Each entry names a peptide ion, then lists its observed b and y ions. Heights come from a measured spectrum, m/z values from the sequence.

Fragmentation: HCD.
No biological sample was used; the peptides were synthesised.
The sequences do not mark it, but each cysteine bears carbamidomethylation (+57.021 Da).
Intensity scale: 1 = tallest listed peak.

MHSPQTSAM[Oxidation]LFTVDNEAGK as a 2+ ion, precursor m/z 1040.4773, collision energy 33
BEGIN PEAKS
147.113|0.230 y1
204.134|0.154 y2
269.107|1.000 b2
275.171|0.264 y3
356.139|0.509 b3
518.257|0.148 y5
633.284|0.398 y6
724.339|0.305 b13++
732.352|0.136 y7
833.400|0.176 y8
1093.552|0.121 y10
END PEAKS

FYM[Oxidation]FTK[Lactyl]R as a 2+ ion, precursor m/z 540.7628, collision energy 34
BEGIN PEAKS
175.119|1.000 y1
311.139|0.323 b2
375.235|0.169 y2
476.283|0.197 y3
623.351|0.582 y4
770.387|0.406 y5
END PEAKS

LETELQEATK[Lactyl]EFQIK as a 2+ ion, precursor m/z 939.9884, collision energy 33
BEGIN PEAKS
147.113|0.212 y1
243.134|0.938 b2
260.197|0.242 y2
344.182|0.633 b3
388.255|0.219 y3
473.224|0.349 b4
535.324|0.551 y4
586.308|0.104 b5
664.366|0.516 y5
714.367|0.034 b6
768.401|0.102 y12++
864.483|0.395 y6
965.530|0.594 y7
1036.567|0.852 y8
1165.610|0.889 y9
1293.668|0.586 y10
1406.753|0.430 y11
1535.795|1.000 y12
1636.843|0.172 y13
END PEAKS